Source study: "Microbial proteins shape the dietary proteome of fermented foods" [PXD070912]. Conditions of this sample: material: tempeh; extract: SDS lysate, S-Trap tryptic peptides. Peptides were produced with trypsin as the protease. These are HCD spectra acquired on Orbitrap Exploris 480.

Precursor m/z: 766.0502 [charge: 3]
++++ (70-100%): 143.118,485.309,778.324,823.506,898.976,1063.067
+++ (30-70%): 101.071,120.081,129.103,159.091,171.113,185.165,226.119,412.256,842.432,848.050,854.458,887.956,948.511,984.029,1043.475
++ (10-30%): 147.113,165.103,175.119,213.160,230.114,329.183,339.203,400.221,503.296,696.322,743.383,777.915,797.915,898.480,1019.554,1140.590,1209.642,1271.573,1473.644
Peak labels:
* 147.113 = y1
* 485.309 = y4
* 823.506 = y7
* 412.256 = y7++
* 1140.590 = y10
* 778.324 = b6
* 1043.475 = b9
* 1473.644 = b13
* 129.103 = y1-H2O
* 339.203 = int PQL
* 101.071 = immonium Q
Matches:
1) [Acetyl]-MQPHQNPPALDSDPQLPQIK | 90%
Mods: acetylation on the N-terminus; Calculated mass: 2295.1318 Da; Precursor mass error: -1.3 ppm; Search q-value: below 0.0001; Order not shown by the fragments: M1-N6, P7-A9, D11-D13, P14-L16, P17-I19